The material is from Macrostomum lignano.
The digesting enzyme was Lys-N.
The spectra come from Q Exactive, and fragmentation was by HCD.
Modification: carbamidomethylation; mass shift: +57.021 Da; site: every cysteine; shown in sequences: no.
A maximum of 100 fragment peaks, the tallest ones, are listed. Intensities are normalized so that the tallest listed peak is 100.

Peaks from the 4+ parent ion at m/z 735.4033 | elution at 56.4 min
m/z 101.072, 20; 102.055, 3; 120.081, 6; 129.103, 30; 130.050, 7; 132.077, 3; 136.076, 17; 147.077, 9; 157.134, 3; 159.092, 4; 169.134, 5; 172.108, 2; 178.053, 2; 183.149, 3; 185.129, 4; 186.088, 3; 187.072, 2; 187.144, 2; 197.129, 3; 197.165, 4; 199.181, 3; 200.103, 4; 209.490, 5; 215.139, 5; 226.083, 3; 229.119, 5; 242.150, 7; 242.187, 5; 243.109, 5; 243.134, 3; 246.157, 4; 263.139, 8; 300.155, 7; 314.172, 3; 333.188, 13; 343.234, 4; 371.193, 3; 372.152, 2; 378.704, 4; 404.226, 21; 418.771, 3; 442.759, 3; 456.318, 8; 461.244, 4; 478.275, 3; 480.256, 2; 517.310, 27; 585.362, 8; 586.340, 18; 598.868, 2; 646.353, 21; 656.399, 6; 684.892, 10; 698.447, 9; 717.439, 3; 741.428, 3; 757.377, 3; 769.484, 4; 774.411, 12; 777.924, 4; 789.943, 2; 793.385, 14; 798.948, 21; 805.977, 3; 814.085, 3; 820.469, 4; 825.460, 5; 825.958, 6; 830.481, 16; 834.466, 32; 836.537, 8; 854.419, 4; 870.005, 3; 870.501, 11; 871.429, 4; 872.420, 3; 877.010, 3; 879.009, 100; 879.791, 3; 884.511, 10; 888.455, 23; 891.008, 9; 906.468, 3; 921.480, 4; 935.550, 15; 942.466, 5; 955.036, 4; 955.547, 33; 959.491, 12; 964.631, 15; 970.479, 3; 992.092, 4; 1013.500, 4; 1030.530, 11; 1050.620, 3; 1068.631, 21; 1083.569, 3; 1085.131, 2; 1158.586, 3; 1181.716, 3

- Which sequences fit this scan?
  KLTLEIKELQGDIDALQAANQELASRA
P(correct): 99%
Also possible: none in contention

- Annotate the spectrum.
  834.466 -> b15(2+), 517.310 -> y5, 888.455 -> y8, 646.353 -> y6, 404.226 -> y4, 798.948 -> b14(2+), 101.072 -> imm(Q), 333.188 -> y3, 959.491 -> y9, 774.411 -> y7, 1030.530 -> y10, 684.892 -> b12(2+), 891.008 -> b16(2+), 698.447 -> b6, 456.318 -> b4, 585.362 -> b5, 300.155 -> int IDA, 825.958 -> b15-NH3(2+), 942.466 -> y9-NH3, 825.460 -> b15-H2O(2+), 242.187 -> b2, 1013.500 -> y10-NH3, 343.234 -> b3, 378.704 -> y7-H2O(2+), 246.157 -> y2, 955.036 -> b17(2+), 871.429 -> y8-NH3, 371.193 -> int ELQ, 741.428 -> b13(2+), 102.055 -> imm(E), 1158.586 -> y11, 314.172 -> int ELA, 598.868 -> b10(2+), 789.943 -> b14-H2O(2+), 372.152 -> int NQE

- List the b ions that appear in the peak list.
  b2, b3, b4, b5, b6, b10, b12, b13, b14, b15, b16 and b17.